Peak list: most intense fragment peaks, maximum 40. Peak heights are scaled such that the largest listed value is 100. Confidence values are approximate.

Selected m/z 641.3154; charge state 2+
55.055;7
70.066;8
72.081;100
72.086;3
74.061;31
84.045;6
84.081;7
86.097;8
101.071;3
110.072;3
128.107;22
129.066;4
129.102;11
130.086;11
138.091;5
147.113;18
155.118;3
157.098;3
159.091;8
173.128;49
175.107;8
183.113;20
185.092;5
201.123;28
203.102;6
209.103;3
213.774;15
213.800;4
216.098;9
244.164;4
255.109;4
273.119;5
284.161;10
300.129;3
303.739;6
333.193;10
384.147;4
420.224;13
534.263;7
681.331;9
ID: VTTNGQFNSWK
Match probability: 0.99
Monoisotopic mass: 1280.6149 Da
Matched intensity: 79%
Cleavages seen: 6 of 10
Organism: Fructobacillus tropaeoli
Precursor neutral mass: 1280.616 Da
Ion assignments:
72.08: imm. V
173.13: a2
74.06: imm. T
201.12: b2
183.11: b2-H2O
147.11: y1
420.22: y3
130.09: y1-NH3
129.10: y1-H2O
284.16: b3-H2O
333.19: y2
681.33: y5
216.10: int(TN)
159.09: imm. W
175.11: int(TT-CO)
84.08: imm. K-NH3
534.26: y4
203.10: int(TT)
84.05: imm. Q-NH3
273.12: int(TNG)
185.09: int(TT-H2O)
255.11: int(TNG-H2O)
300.13: int(NGQ)
101.07: imm. Q

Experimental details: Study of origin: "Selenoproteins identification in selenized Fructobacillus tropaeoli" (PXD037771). The biological material was derived from Fructobacillus tropaeoli. Conditions of this sample: strain: CRL 2034; material: cell-free extract; medium: MRSf; time: 24 h growth; extract: size-exclusion chromatography selenium peak fraction, trypsin digest. Protease used: trypsin. The fragmentation method was HCD, and the measurements were made on Q Exactive HF.